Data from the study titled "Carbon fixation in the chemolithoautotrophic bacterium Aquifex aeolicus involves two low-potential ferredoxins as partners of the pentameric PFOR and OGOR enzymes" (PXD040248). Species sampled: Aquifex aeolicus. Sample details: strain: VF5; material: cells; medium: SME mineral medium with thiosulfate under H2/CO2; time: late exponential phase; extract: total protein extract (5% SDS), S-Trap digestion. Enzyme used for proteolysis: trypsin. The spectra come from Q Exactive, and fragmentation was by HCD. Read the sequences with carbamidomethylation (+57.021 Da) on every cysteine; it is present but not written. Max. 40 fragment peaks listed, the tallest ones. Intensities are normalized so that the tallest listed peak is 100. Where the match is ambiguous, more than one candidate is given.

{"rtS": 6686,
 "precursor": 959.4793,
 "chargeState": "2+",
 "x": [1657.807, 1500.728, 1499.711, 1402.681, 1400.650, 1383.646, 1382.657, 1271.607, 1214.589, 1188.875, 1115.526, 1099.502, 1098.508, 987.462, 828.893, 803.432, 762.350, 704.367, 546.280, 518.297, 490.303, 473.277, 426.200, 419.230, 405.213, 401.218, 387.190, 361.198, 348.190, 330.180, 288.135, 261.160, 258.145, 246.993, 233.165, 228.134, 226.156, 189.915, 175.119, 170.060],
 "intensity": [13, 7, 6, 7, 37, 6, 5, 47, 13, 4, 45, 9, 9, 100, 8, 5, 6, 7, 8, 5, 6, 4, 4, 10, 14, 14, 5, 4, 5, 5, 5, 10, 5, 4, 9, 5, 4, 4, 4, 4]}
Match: IFSAVEGVQPQSEANWR
Certainty: 0.99
Other contenders: n/a
Theoretical neutral mass: 1916.9381 Da; Bonds covered: 12 of 16; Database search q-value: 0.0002; Protein's organism: Aquifex aeolicus; Order taken from the database: I1-F2, P10-Q11, S12-E13, A14-N15
Annotated peaks: {"175.119": "y1", "228.134": "internal VQ", "233.165": "a2", "258.145": "internal SAV", "261.160": "b2", "330.180": "b3-H2O", "348.190": "b3", "361.198": "y2", "387.190": "internal SAVE", "401.218": "b4-H2O", "405.213": "internal FSAV", "419.230": "b4", "490.303": "a5", "518.297": "b5", "546.280": "y4", "704.367": "b7", "762.350": "y6", "803.432": "b8", "987.462": "y8", "1098.508": "y9-NH3", "1099.502": "y9-NH3+i", "1115.526": "y9", "1214.589": "y10", "1271.607": "y11", "1382.657": "y12-H2O", "1383.646": "y12-NH3", "1400.650": "y12", "1499.711": "y13", "1657.807": "y15"}